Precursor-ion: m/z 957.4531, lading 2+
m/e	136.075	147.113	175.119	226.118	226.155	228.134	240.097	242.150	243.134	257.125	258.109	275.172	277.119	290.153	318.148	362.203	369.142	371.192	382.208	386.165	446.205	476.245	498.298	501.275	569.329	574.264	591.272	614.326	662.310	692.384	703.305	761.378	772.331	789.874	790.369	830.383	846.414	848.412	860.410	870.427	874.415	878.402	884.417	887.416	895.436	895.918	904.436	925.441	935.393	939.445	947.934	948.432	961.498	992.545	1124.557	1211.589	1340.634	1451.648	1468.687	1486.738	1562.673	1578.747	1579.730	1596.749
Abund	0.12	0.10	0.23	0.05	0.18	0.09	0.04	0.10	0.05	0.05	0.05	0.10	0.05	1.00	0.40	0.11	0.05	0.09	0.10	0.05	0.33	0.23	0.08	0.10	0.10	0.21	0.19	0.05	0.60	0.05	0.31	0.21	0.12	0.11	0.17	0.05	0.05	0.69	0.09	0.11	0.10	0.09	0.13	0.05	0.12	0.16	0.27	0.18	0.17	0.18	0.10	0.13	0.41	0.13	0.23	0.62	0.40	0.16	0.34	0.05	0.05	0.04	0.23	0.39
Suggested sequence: [Carbamidomethyl]-M[Oxidation]IQQESYLSVADNSGAK
Assignment confidence: 55%
Observed mass: 1912.892 Da
Annotated peaks: 147.113 -> y1; 275.172 -> y3; 362.203 -> y4; 476.245 -> y5; 591.272 -> y6; 662.310 -> y7; 761.378 -> y8; 848.412 -> y9; 961.498 -> y10; 1124.557 -> y11; 1211.589 -> y12; 1340.634 -> y13; 1468.687 -> y14; 1596.749 -> y15; 318.148 -> b2; 446.205 -> b3; 574.264 -> b4; 703.305 -> b5; 1578.747 -> y15-H2O; 1579.730 -> y15-NH3; 789.874 -> y15-H2O^2; 790.369 -> y15-NH3^2; 846.414 -> y16-H2O^2; 382.208 -> b3-CH4SO; 772.331 -> b6-H2O; 935.393 -> b7-H2O; 290.153 -> a2; 240.097 -> int QE-H2O; 242.150 -> int IQ; 257.125 -> int QQ; 258.109 -> int QE; 386.165 -> int QQE; 136.075 -> imm. Y

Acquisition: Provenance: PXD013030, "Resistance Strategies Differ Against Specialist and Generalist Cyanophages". Sample conditions: organism: Synechococcus; treatment: cyanophage infection. Cleavage enzyme: trypsin. Instrument: Q Exactive; fragmentation: HCD.